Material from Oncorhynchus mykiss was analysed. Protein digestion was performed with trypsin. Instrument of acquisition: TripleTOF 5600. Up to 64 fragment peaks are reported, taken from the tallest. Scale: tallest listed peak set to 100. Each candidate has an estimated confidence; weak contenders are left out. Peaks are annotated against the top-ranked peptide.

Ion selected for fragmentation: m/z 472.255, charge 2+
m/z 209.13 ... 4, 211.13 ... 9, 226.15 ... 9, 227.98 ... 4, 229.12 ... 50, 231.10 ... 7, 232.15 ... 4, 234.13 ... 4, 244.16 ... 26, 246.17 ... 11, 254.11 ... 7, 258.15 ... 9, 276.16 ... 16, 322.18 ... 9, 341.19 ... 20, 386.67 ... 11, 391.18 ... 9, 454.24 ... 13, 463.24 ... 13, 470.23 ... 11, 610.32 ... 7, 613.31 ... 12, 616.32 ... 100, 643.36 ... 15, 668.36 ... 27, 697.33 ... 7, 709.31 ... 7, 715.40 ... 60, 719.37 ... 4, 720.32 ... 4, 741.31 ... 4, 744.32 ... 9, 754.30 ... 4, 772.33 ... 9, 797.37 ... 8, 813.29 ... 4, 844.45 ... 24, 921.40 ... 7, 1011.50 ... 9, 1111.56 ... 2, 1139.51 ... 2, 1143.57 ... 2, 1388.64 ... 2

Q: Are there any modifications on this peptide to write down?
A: No reportable modification.

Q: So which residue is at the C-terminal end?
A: Lysine, written K.

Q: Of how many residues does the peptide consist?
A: 8 residues long.

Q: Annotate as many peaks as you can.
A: 276.16: y2; 391.18: y3; 616.32: y5; 715.40: y6; 844.45: y7; 229.12: b2; 668.36: b6; 258.15: y2-H2O; 226.15: internal PK

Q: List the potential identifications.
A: VEVPKDEK [0.99]

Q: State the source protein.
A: Heat shock protein 4a (LOC110537762, A0A8C7PFY8), residues 798 to 805; the same sequence is also encoded elsewhere (other genes: 1).

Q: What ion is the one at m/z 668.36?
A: The ion b6 accounts for m/z 668.36: the first 6 residues (VEVPKD), charge 1+.

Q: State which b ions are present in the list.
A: b2 and b6.